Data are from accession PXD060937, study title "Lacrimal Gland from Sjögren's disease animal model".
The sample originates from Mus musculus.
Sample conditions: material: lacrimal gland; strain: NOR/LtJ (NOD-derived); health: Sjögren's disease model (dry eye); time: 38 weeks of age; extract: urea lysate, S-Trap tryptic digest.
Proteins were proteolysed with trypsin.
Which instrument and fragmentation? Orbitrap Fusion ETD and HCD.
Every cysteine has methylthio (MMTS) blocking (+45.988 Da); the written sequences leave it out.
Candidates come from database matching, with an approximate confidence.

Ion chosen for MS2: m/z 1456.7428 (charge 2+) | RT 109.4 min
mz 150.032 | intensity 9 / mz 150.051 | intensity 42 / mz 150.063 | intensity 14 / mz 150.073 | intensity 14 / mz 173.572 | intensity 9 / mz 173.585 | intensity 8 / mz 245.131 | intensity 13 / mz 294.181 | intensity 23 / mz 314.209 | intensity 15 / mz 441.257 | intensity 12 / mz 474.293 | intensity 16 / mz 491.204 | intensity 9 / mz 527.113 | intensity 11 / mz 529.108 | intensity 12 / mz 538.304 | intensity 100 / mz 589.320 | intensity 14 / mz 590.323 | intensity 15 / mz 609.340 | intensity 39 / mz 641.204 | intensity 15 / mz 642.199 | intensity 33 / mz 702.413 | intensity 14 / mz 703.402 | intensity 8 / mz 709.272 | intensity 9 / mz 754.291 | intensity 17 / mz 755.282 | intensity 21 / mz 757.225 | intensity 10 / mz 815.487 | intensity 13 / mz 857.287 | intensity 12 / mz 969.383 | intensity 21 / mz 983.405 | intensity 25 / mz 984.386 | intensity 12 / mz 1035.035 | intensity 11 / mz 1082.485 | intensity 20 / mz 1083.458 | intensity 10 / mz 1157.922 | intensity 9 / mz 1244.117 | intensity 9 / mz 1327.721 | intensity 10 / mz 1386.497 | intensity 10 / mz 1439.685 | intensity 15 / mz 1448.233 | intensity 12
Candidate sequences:
* VLTLSEDSPYETLHSFISNAVAPFFK	0.60
* none of these	0.40
Assigned peaks:
mz 150.032 | intensity 9 | id n/a / mz 150.051 | intensity 42 | id n/a / mz 150.063 | intensity 14 | id n/a / mz 150.073 | intensity 14 | id n/a / mz 173.572 | intensity 9 | id n/a / mz 173.585 | intensity 8 | id n/a / mz 245.131 | intensity 13 | id n/a / mz 294.181 | intensity 23 | id y2 / mz 314.209 | intensity 15 | id b3 / mz 441.257 | intensity 12 | id y3 / mz 474.293 | intensity 16 | id n/a / mz 491.204 | intensity 9 | id n/a / mz 527.113 | intensity 11 | id n/a / mz 529.108 | intensity 12 | id n/a / mz 538.304 | intensity 100 | id y4 / mz 589.320 | intensity 14 | id n/a / mz 590.323 | intensity 15 | id n/a / mz 609.340 | intensity 39 | id y5 / mz 641.204 | intensity 15 | id n/a / mz 642.199 | intensity 33 | id n/a / mz 702.413 | intensity 14 | id n/a / mz 703.402 | intensity 8 | id n/a / mz 709.272 | intensity 9 | id n/a / mz 754.291 | intensity 17 | id n/a / mz 755.282 | intensity 21 | id n/a / mz 757.225 | intensity 10 | id n/a / mz 815.487 | intensity 13 | id n/a / mz 857.287 | intensity 12 | id n/a / mz 969.383 | intensity 21 | id n/a / mz 983.405 | intensity 25 | id n/a / mz 984.386 | intensity 12 | id n/a / mz 1035.035 | intensity 11 | id n/a / mz 1082.485 | intensity 20 | id n/a / mz 1083.458 | intensity 10 | id n/a / mz 1157.922 | intensity 9 | id n/a / mz 1244.117 | intensity 9 | id n/a / mz 1327.721 | intensity 10 | id y12 / mz 1386.497 | intensity 10 | id n/a / mz 1439.685 | intensity 15 | id n/a / mz 1448.233 | intensity 12 | id p-NH3^2